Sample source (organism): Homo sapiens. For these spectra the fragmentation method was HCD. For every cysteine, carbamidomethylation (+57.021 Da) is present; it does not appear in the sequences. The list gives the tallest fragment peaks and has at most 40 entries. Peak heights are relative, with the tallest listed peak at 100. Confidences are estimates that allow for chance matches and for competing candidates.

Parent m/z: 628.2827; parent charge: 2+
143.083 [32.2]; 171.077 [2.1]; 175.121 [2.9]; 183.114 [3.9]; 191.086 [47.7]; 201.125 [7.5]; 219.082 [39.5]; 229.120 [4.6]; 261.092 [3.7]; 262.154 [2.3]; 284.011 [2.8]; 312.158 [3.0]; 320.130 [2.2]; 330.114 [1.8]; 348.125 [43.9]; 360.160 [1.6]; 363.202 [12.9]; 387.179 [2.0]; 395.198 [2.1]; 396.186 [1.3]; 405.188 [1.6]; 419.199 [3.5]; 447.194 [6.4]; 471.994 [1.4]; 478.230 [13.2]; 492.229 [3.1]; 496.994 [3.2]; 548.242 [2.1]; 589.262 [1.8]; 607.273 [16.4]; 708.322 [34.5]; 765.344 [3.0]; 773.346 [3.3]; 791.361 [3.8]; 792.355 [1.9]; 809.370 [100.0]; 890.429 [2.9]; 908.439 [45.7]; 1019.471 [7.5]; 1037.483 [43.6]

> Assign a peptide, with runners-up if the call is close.
SMEVTTEDTSR
Confidence in the match: almost certain, 99%

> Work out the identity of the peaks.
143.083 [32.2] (unassigned); 171.077 [2.1] (unassigned); 175.121 [2.9] (y1); 183.114 [3.9] (internal VT-H2O); 191.086 [47.7] (a2); 201.125 [7.5] (internal VT); 219.082 [39.5] (b2); 229.120 [4.6] (internal EV); 261.092 [3.7] (internal ME); 262.154 [2.3] (y2); 284.011 [2.8] (unassigned); 312.158 [3.0] (unassigned); 320.130 [2.2] (a3); 330.114 [1.8] (b3-H2O); 348.125 [43.9] (b3); 360.160 [1.6] (internal MEV); 363.202 [12.9] (y3); 387.179 [2.0] (unassigned); 395.198 [2.1] (unassigned); 396.186 [1.3] (y7-H2O++); 405.188 [1.6] (y7++); 419.199 [3.5] (a4); 447.194 [6.4] (b4); 471.994 [1.4] (unassigned); 478.230 [13.2] (y4); 492.229 [3.1] (unassigned); 496.994 [3.2] (unassigned); 548.242 [2.1] (b5); 589.262 [1.8] (y5-H2O); 607.273 [16.4] (y5); 708.322 [34.5] (y6); 765.344 [3.0] (unassigned); 773.346 [3.3] (unassigned); 791.361 [3.8] (y7-H2O); 792.355 [1.9] (unassigned); 809.370 [100.0] (y7); 890.429 [2.9] (y8-H2O); 908.439 [45.7] (y8); 1019.471 [7.5] (y9-H2O); 1037.483 [43.6] (y9)

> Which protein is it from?
Uncharacterized protein C11orf24 (C11orf24, Q96F05), residues 76 to 86.

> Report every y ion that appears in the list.
y1, y2, y3, y4, y5, y6, y7, y8 and y9.

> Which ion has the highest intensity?
You are looking at y7 at m/z 809.370, which corresponds to the last 7 residues (TTEDTSR), charge 1+.